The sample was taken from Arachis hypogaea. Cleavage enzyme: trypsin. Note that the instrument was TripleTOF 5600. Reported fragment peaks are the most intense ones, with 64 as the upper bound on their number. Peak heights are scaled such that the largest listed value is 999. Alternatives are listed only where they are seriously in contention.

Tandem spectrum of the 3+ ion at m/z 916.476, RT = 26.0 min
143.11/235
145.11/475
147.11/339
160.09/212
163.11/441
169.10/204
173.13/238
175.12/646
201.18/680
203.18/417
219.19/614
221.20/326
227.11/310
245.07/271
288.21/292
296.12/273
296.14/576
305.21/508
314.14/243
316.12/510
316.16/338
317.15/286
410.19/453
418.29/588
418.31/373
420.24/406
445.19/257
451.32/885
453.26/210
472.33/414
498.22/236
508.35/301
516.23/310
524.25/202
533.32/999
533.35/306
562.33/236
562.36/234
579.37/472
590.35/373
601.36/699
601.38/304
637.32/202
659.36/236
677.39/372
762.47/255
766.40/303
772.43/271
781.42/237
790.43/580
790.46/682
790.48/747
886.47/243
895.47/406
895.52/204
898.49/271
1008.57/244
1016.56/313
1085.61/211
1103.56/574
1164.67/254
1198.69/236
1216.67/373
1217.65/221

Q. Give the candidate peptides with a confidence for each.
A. [iTRAQ8plex]-LN[Deamidated]GSLPESLPSGPANINSDQK[iTRAQ8plex] - near certain

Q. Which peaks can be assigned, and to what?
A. 451.32 -> y1+, 579.37 -> y2+, 781.42 -> y4+, 895.47 -> y5+, 1008.57 -> y6+, 766.40 -> y12++, 418.29 -> b1+, 533.32 -> b2+, 590.35 -> b3+, 677.39 -> b4+, 790.46 -> b5+, 1016.56 -> b7+, 1103.56 -> b8+, 1216.67 -> b9+, 637.32 -> y9-NH3++, 659.36 -> b4-H2O+, 772.43 -> b5-H2O+, 1085.61 -> b8-H2O+, 1198.69 -> b9-H2O+, 562.36 -> a3+, 762.47 -> a5+, 296.12 -> internal PES-H2O, 314.14 -> internal PES, 524.25 -> internal PSGPAN, 305.21 -> tag ion

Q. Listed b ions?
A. b1, b2, b3, b4, b5, b7, b8 and b9.